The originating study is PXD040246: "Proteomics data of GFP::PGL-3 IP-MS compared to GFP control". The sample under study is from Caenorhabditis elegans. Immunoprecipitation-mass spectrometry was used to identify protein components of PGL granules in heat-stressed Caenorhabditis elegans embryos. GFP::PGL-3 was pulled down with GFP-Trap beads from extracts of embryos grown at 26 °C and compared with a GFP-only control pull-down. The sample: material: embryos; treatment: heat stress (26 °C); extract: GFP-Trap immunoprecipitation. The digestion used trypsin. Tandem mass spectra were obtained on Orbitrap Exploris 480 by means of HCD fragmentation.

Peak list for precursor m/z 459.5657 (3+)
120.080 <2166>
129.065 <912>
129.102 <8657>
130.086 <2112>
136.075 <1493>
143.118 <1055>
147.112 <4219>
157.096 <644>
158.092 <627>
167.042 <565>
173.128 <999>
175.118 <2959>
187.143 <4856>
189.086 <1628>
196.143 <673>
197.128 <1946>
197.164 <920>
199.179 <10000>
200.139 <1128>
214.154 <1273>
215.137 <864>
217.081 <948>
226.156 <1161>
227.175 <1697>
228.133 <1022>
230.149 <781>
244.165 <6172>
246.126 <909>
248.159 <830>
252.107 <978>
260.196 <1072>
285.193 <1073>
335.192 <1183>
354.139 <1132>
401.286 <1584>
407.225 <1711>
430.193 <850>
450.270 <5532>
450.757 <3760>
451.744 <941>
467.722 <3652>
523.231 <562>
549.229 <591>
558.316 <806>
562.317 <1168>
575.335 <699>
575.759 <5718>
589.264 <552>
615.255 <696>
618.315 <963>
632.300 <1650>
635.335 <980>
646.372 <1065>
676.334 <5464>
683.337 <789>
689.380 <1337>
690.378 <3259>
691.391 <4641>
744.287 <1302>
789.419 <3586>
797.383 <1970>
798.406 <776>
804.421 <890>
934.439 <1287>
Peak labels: y(1)+ (147.112); y(2)+ (244.165); y(3)+ (407.225); y(5)+ (683.337); y(6)+ (797.383); y(7)+ (934.439); y(7)++ (467.722); y(9)++ (575.759); y(10)++ (632.300); b(2)+ (227.175); y(1)-H2O+ (129.102); y(1)-NH3+ (130.086); y(2)-H2O+ (226.156); b(6)-H2O+ (676.334); a(2)+ (199.179); internal-SEH (354.139); imm. F (120.080); imm. Y (136.075)
Proposed peptides:
1. LISEHNFEYPK | 99%
PTMs: none; Calculated monoisotopic mass: 1375.6772 Da; Error: -1.4 ppm; Share of listed intensity explained: 48%; Cleavages seen: 8 of 10; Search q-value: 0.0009; Precursor neutral mass: 1375.675 Da